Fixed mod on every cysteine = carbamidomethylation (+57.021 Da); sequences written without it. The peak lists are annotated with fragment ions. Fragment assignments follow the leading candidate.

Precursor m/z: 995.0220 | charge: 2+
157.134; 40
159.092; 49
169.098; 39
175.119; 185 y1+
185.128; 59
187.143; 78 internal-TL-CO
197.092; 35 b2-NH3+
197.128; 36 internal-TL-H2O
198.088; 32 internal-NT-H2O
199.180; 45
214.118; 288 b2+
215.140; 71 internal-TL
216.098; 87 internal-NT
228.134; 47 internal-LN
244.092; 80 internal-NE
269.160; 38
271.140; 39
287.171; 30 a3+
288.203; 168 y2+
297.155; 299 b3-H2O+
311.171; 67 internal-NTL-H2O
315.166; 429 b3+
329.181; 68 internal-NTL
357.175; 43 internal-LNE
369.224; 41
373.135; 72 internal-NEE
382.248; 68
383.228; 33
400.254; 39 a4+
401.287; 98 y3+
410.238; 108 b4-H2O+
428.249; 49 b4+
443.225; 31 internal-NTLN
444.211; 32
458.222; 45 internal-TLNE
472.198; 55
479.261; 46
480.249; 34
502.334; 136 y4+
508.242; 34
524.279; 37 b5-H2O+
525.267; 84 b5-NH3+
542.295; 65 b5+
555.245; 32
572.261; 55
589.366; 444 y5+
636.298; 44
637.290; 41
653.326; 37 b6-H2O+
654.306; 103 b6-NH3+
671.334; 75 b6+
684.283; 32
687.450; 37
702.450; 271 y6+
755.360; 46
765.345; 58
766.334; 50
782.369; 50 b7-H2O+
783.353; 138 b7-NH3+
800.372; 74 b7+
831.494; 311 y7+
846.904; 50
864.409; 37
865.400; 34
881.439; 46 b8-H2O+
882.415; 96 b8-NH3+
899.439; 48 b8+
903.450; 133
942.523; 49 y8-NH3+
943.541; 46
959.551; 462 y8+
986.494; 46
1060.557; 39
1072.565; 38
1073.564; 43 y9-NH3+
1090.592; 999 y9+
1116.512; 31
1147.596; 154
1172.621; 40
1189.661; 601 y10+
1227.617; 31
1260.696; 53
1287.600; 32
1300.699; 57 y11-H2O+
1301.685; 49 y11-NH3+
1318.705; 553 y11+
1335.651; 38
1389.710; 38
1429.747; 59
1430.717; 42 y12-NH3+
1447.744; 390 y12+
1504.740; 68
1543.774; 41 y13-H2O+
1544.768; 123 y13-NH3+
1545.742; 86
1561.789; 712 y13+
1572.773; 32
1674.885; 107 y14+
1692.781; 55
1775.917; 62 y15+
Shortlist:
1. VNTLNEEVMQEISTILR: high, 99%
PTMs: none | Share of listed intensity explained: 80% | Source protein: Trifunctional enzyme subunit alpha, mitochondrial (A0A7M7GF85) | Position in protein: 62-78 | Species: Nasonia vitripennis | Order taken from the database: V1-N2

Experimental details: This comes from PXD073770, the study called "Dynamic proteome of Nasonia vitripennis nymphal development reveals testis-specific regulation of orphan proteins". Species of origin: Nasonia vitripennis. Digestion was done with trypsin. Measured on Q Exactive HF.